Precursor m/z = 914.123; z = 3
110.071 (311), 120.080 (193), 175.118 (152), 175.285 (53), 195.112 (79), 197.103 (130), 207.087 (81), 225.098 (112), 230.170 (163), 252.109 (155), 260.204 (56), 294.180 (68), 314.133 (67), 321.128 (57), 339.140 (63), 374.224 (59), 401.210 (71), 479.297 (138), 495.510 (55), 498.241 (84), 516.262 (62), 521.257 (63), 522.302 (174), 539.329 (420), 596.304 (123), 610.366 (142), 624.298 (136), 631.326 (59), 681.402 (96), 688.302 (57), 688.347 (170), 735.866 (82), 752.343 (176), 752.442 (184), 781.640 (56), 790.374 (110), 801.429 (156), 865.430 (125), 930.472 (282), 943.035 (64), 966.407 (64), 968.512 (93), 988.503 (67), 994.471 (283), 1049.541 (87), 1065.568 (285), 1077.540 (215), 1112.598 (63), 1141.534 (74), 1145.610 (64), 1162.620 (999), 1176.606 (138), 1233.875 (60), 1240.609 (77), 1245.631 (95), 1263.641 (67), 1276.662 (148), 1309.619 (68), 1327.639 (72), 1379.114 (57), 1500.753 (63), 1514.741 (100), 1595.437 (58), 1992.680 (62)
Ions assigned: 175.118: y1 | 539.329: y5 | 610.366: y6 | 681.402: y7 | 752.442: y8 | 968.512: y10 | 1065.568: y11 | 1162.620: y12 | 1276.662: y13 | 1500.753: y15 | 374.224: b2 | 521.257: b3 | 752.343: b6 | 865.430: b7 | 994.471: b8 | 1141.534: b9 | 1240.609: b10 | 1327.639: b11 | 522.302: y5-NH3 | 631.326: b5-CH4SO | 688.347: b6-CH4SO | 801.429: b7-CH4SO | 930.472: b8-CH4SO | 1077.540: b9-CH4SO | 1176.606: b10-CH4SO | 1263.641: b11-CH4SO | 1309.619: b11-H2O | 1514.741: b13-CH4SO | 195.112: PP internal | 197.103: SH-CO internal | 207.087: SH-H2O internal | 225.098: SH internal | 252.109: HN internal | 294.180: PPV internal | 314.133: PSE internal | 321.128: SHN-H2O internal | 339.140: SHN internal | 110.071: imm(H) | 120.080: imm(F) | 230.170: cleaved tag
Match: [TMT6plex]-GSM[Oxidation]SSGLEFVSHNPPSEAAAPPVAR
ID confidence: 0.99
PTMs: a TMT 6/10/11-plex tag on the N-terminus and oxidation on M3 | Molecular formula: C115[13C]4H187N32[15N]O39S | Share of listed intensity explained: 78% | Backbone bonds with an ion: 17 of 24 | Source protein: Ataxin-2 (Atxn2, O70305) | Position in protein: 610-634 | Species: Mus musculus | Precursor neutral mass: 2739.347 Da | Order not fixed by the main ion series: G1-S2, S4-G6, S16-E17, P21-A24

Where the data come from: Sampled organism(s): Mus musculus. Recorded for this sample: strain: C57BL/6J; genotype: wild type. The proteins had been digested by trypsin. The instrument was Orbitrap Fusion Lumos.